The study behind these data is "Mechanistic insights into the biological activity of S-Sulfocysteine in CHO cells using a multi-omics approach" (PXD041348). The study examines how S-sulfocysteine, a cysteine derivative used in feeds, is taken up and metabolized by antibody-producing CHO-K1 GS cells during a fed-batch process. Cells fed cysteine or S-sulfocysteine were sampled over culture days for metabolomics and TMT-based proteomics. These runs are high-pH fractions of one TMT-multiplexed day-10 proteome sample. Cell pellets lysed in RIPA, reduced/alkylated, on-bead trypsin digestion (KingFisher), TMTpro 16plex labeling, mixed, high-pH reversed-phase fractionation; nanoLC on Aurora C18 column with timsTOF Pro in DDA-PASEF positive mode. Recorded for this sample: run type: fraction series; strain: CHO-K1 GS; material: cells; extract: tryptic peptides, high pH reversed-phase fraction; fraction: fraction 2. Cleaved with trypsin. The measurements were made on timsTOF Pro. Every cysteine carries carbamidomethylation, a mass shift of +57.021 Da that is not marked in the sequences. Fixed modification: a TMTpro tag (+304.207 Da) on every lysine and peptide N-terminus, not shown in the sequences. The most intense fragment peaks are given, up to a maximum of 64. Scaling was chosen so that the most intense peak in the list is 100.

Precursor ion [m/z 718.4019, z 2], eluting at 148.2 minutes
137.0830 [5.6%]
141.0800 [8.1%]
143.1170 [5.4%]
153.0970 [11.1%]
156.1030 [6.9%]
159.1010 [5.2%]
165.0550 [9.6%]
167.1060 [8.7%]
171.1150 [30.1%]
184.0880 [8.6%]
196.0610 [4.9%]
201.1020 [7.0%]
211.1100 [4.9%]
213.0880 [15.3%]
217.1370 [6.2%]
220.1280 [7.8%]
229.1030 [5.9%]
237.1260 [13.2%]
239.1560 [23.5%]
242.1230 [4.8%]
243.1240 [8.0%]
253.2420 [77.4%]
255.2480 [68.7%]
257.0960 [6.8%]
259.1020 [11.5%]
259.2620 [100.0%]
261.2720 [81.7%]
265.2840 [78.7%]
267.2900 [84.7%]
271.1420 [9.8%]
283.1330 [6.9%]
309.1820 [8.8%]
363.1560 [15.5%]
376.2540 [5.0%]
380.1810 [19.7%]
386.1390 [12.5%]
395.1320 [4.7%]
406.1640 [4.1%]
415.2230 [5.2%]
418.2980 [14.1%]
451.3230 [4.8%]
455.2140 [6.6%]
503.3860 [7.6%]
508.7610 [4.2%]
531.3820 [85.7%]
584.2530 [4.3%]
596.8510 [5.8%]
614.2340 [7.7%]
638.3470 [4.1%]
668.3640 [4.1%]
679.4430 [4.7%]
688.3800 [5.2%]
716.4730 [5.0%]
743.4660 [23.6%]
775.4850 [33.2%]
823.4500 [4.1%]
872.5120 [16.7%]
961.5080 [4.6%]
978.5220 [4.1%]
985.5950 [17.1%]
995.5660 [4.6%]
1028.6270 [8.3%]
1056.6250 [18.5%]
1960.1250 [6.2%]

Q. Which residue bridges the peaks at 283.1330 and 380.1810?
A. Between the peaks lies a gap of 97.0480, matching proline (P), for which the residue mass is 97.0528.

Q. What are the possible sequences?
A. LIPDELAPTY
Confidence in the match: 99%

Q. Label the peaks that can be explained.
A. y2 +TY (283.13) | y3 +P (380.18) | b1 +L (418.30) | b2 +I (531.38) | b4 +PD (743.47) | b5 +E (872.51) | b6 +L (985.60) | b7 +A (1056.63) | a2 (503.39) | a7 (1028.63)

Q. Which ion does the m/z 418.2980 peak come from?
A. What appears at m/z 418.2980 is b1, namely the first residue (L), charge 1+.

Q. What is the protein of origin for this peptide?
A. Echinoderm microtubule-associated protein-like 2 isoform X2 (Eml2, A0A9J7K9H7), residues 179 to 188; number of other genes with the same peptide: 4.

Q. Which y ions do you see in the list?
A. y2 and y3.